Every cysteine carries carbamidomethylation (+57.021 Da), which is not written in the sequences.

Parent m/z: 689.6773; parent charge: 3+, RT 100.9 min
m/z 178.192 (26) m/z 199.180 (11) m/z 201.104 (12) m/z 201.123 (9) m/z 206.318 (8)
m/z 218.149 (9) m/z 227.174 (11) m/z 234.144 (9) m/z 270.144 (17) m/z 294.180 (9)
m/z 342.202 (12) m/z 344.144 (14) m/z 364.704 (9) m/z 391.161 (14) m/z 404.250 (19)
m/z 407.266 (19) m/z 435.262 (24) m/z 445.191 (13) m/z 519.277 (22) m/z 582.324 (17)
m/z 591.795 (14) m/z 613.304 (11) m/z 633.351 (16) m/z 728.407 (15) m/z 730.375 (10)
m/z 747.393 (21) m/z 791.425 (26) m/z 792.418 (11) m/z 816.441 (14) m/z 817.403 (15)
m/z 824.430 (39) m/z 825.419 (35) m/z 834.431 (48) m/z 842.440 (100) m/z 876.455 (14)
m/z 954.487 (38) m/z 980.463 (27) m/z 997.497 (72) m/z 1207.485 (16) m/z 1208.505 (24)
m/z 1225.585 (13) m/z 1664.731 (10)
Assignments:
y4: 404.250
y5 +D: 519.277
y7 +AR[Deamidated]: 747.393
y8 +S: 834.431
y9 +Y: 997.497
y11 +PM: 1225.585
y11(2+): 613.304
b6: 728.407
b7 +N: 842.440
y7-NH3: 730.375
y8-NH3: 817.403
y9-NH3: 980.463
b4-NH3: 435.262
b5-NH3: 582.324
b7-H2O: 824.430
b7-NH3: 825.419
internal II-CO: 199.180
internal II: 227.174
internal FEN: 391.161
Leading candidate: QPIIFENPMYSAR[Deamidated]DSAVK [40%]
Observed mass: 2066.010 Da

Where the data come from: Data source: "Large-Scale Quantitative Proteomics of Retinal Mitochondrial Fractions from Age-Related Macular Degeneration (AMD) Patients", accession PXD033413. Species of origin: Homo sapiens. Digestion: trypsin. For these measurements the instrument was Orbitrap Fusion Lumos.